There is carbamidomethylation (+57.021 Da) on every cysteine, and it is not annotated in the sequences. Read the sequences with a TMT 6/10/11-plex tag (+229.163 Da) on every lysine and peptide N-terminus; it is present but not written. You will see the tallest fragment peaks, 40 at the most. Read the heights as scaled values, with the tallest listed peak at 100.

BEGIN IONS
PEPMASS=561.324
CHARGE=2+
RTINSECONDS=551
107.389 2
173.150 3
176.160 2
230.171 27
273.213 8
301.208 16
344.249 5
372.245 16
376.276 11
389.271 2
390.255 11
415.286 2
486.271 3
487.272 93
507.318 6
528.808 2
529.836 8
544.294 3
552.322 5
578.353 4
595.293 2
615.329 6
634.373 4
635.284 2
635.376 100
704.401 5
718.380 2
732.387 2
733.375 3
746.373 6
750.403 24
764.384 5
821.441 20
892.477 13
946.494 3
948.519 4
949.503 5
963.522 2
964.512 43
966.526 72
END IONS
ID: AAN(+0.98)GAMK
Certainty: 99%
Modified residues: deamidation on N3; Molecular formula: C42[13C]8H86N10[15N]2O14S; Calculated mass: 1120.6316 Da; Bond coverage: 6 of 6; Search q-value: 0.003; Neutral mass: 1120.633 Da
Assigned peaks:
- y4, 635.376
- b3, 487.272
- whole tag, 230.171
- y5, 750.403
- y6, 821.441
- b1, 301.208
- b2, 372.245
- y1, 376.276
- a1, 273.213
- b6, 746.373
- y2, 507.318
- b5, 615.329
- a2, 344.249
- precursor-18^2, 552.322
- y3, 578.353
- b4, 544.294
- y5-17, 733.375
- a6, 718.380

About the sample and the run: Sampled organism(s): Chlamydomonas reinhardtii. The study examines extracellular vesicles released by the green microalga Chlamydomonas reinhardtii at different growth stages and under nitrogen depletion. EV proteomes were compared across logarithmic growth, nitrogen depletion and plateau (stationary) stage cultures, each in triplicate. Sample details: material: extracellular vesicles from culture medium. Peptides were produced with trypsin as the protease. Recorded with HCD fragmentation (instrument: Orbitrap Fusion).